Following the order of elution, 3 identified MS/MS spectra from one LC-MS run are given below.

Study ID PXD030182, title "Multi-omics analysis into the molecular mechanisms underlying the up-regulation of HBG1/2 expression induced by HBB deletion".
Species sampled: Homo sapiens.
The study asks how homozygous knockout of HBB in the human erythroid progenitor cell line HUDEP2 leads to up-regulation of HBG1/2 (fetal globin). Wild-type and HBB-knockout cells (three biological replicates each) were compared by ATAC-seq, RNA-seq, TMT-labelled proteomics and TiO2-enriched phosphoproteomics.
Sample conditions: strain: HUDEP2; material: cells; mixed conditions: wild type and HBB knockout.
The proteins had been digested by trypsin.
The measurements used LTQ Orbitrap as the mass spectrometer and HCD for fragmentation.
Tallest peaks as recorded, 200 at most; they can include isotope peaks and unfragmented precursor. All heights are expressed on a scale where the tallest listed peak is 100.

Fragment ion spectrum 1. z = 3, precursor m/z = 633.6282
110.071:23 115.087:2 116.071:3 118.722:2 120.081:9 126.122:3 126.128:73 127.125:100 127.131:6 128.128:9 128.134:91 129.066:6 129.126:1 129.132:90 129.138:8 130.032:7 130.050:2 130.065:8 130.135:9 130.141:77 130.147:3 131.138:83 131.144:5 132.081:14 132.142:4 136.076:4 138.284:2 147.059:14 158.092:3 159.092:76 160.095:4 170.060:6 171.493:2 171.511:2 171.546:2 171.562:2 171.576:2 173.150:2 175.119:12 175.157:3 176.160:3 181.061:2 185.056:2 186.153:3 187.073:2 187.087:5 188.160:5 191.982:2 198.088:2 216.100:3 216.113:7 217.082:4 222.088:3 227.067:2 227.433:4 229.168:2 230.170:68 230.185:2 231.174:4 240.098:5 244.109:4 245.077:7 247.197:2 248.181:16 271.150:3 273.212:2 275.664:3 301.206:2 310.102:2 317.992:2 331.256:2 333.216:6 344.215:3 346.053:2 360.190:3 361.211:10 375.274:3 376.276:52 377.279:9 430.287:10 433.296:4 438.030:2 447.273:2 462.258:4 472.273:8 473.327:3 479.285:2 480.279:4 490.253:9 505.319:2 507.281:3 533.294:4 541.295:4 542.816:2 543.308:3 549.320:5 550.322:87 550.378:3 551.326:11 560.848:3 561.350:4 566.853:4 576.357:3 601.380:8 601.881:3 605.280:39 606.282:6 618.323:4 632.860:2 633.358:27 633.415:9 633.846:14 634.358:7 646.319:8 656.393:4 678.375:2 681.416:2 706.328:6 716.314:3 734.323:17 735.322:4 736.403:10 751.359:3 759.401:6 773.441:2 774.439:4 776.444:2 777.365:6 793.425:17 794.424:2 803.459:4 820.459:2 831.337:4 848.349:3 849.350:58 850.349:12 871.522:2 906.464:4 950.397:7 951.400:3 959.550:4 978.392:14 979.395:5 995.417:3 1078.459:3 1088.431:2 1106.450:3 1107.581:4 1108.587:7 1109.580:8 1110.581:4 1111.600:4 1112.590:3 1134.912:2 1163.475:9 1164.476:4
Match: [+229.1629]-MEDEDEQGWC[+71.0371]K[+229.1629] (confidence 0.90)
Protein match: Protein kinase C and casein kinase substrate in neurons protein 2 (PACSIN2, Q9UNF0); Observed mass: 1897.863 Da
Explained peaks:
376.276 y1
550.322 y2
275.664 y2 2+
736.403 y3
793.425 y4
361.211 b1
490.253 b2
605.280 b3
734.323 b4
849.350 b5
978.392 b6
1106.450 b7
1163.475 b8
533.294 y2-NH3
360.190 y3-NH3 2+
716.314 b4-H2O
831.337 b5-H2O
1088.431 b7-H2O
333.216 a1
462.258 a2
706.328 a4
950.397 a6
1078.459 a7
216.113 GW-CO internal
217.082 ED-CO internal
227.067 ED-H2O internal
244.109 GW internal
245.077 ED internal
159.092 imm. W
230.170 tag ion
126.122 reporter ion
126.128 reporter ion
127.125 reporter ion
127.131 reporter ion
128.128 reporter ion
128.134 reporter ion
129.126 reporter ion
129.132 reporter ion
129.138 reporter ion
130.135 reporter ion
130.141 reporter ion
130.147 reporter ion
131.138 reporter ion
131.144 reporter ion
132.142 reporter ion 13C
160.095 imm. W 13C
231.174 tag ion 13C
377.279 y1 13C
551.326 y2 13C
606.282 b3 13C
735.322 b4 13C
794.424 y4 13C
850.349 b5 13C
951.400 a6 13C
979.395 b6 13C
1164.476 b8 13C

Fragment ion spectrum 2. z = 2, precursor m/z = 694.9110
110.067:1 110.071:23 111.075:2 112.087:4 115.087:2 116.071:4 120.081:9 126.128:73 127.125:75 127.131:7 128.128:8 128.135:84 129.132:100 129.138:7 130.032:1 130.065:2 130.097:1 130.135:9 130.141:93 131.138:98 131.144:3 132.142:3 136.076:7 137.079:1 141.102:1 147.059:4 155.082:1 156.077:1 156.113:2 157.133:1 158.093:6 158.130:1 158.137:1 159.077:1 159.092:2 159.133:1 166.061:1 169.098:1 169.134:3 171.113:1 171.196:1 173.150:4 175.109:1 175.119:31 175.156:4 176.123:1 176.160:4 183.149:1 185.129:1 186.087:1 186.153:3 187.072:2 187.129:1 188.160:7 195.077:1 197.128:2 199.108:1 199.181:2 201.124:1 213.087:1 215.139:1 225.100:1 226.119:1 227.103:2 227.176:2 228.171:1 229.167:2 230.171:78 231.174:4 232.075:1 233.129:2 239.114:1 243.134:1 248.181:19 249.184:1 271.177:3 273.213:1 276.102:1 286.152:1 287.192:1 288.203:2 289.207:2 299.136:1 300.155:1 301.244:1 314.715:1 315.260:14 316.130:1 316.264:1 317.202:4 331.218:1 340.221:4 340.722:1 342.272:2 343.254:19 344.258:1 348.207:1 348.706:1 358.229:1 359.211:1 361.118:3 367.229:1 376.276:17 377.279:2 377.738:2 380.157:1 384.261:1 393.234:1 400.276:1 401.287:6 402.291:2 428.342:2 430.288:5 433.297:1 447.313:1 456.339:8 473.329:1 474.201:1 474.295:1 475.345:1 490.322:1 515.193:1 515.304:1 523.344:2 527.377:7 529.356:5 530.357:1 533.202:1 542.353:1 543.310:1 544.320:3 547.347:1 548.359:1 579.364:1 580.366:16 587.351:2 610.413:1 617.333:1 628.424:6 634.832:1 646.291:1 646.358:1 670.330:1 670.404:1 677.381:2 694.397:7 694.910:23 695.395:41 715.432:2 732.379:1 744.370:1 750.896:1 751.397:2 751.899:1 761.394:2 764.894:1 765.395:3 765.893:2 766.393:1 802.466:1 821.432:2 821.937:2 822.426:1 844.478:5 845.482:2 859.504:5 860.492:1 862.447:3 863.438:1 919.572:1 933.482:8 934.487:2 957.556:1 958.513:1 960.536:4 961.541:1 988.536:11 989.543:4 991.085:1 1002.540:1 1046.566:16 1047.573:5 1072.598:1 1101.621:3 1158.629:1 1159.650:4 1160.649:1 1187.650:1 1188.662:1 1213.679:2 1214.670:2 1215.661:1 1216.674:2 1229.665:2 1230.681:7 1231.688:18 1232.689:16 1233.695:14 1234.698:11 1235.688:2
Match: [+229.1629]-IIATC[+71.0371]GELLR (confidence 0.90)
Protein match: Conserved oligomeric Golgi complex subunit 7 (COG7, P83436); Observed mass: 1387.807 Da
Explained peaks:
175.119 y1
288.203 y2
401.287 y3
587.351 y5
761.394 y6
862.447 y7
933.482 y8
1046.566 y9
343.254 b1
456.339 b2
527.377 b3
628.424 b4
802.466 b5
988.536 b7
1101.621 b8
158.093 y1-NH3
271.177 y2-NH3
384.261 y3-NH3
744.370 y6-NH3
610.413 b4-H2O
315.260 a1
428.342 a2
960.536 a7
694.910 precursor 2+
300.155 GEL internal
361.118 C[+71.0371]GE internal
474.201 C[+71.0371]GEL internal
112.087 imm. R-NH3
230.171 tag ion
126.128 reporter ion
127.125 reporter ion
127.131 reporter ion
128.128 reporter ion
128.135 reporter ion
129.132 reporter ion
129.138 reporter ion
130.135 reporter ion
130.141 reporter ion
131.138 reporter ion
131.144 reporter ion
132.142 reporter ion 13C
176.123 y1 13C
231.174 tag ion 13C
316.264 a1 13C
344.258 b1 13C
402.291 y3 13C
934.487 y8 13C
961.541 a7 13C
989.543 b7 13C
1047.573 y9 13C

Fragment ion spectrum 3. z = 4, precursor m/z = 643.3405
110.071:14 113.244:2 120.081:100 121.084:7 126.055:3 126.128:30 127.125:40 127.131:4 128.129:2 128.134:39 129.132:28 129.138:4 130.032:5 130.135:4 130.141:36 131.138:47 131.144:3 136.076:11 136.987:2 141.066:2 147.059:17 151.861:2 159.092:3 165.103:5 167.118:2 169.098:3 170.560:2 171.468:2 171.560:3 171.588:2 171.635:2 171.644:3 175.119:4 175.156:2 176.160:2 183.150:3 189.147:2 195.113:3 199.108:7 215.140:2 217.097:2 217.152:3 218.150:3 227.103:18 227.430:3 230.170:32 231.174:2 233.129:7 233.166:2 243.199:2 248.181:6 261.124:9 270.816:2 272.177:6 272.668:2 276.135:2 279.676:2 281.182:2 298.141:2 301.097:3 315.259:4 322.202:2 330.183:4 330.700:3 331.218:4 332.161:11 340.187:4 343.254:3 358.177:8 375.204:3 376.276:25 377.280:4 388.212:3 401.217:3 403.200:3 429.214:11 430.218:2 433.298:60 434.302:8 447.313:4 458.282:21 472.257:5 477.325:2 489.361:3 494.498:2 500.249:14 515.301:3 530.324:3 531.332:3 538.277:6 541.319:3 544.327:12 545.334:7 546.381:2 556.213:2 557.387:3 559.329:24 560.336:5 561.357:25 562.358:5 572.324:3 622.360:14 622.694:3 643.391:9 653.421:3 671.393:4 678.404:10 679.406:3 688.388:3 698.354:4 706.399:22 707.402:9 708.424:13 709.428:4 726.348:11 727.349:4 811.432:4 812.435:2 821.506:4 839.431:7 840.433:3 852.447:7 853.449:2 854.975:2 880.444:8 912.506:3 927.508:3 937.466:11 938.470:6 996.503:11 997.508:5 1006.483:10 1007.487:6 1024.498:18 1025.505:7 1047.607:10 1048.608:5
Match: [+229.1629]-LDTFC[+71.0371]GSPPYAAPELFQGK[+229.1629] (confidence 0.90)
Observed mass: 2569.333 Da
Explained peaks:
376.276 y1
433.298 y2
217.152 y2 2+
561.357 y3
281.182 y3 2+
708.424 y4
821.506 y5
1047.607 y7
343.254 b1
458.282 b2
559.329 b3
706.399 b4
880.444 b5
937.466 b6
1024.498 b7
544.327 y3-NH3
272.668 y3-NH3 2+
515.301 y7-H2O 2+
541.319 b3-H2O
688.388 b4-H2O
1006.483 b7-H2O
315.259 a1
531.332 a3
678.404 a4
852.447 a5
996.503 a7
167.118 PP-CO internal
169.098 AP internal
195.113 PP internal
199.108 PE-CO internal
227.103 PE internal
233.129 PY-CO internal
261.124 PY internal
276.135 FQ internal
298.141 APE internal
332.161 PYA internal
340.187 PEL internal
358.177 PPY internal
403.200 PYAA internal
429.214 PPYA internal
500.249 PPYAA internal
120.081 imm. F
136.076 imm. Y
230.170 tag ion
126.128 reporter ion
127.125 reporter ion
127.131 reporter ion
128.129 reporter ion
128.134 reporter ion
129.132 reporter ion
129.138 reporter ion
130.135 reporter ion
130.141 reporter ion
131.138 reporter ion
131.144 reporter ion
121.084 imm. F 13C
231.174 tag ion 13C
377.280 y1 13C
430.218 PPYA internal 13C
434.302 y2 13C
545.334 y3-NH3 13C
560.336 b3 13C
562.358 y3 13C
679.406 a4 13C
707.402 b4 13C
709.428 y4 13C
853.449 a5 13C
938.470 b6 13C
997.508 a7 13C
1007.487 b7-H2O 13C
1025.505 b7 13C
1048.608 y7 13C